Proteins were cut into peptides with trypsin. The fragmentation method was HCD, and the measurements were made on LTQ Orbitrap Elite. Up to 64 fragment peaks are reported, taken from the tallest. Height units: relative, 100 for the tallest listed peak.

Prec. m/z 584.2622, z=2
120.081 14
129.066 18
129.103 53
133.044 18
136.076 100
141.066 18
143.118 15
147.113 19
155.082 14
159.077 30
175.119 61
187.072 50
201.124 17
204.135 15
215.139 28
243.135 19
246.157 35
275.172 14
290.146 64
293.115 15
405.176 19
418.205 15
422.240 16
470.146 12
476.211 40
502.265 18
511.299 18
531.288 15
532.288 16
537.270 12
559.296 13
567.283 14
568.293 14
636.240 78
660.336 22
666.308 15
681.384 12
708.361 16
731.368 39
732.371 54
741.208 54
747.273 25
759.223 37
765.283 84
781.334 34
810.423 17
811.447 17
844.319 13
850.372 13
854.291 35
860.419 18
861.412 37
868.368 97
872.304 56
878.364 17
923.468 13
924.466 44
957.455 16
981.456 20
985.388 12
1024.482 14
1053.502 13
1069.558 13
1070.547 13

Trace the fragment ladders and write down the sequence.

The neutral mass is 1166.510 Da for the 2+ precursor at m/z 584.2622.

y ladder, starting at 19.018 for water plus a proton, read from the C-terminus:
y1 147.113: +128.095 = K
y2 204.135: +57.022 = G
y3 275.172: +71.037 = A
y4 422.240: +147.068 = F
y5 537.270: +115.030 = D
y6 666.308: +129.038 = E
y7 781.334: +115.026 = D
y8 868.368: +87.034 = S
y9 981.456: +113.088 = L/I
The gap from the last y ion to the whole peptide (MH+) is 186.06, which corresponds to maybe W, or A + D, or E + G; order not shown

Sequence with mass gaps: <gap 186.06>LSDEDFAGK. Any L could be I.

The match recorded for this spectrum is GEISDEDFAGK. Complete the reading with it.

186.06 Da is GE, whose residues add up to 186.064.
Whole peptide: calculated 1166.509 Da, measured 1166.510.

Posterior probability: 0.99
Fragment assignments:
imm F: 120.081
y1-H2O: 129.103
y1: 147.113
a2: 159.077
b2: 187.072
y2: 204.135
y3: 275.172
y4: 422.240
y5: 537.270
y6: 666.308
y7: 781.334
y8: 868.368
y9: 981.456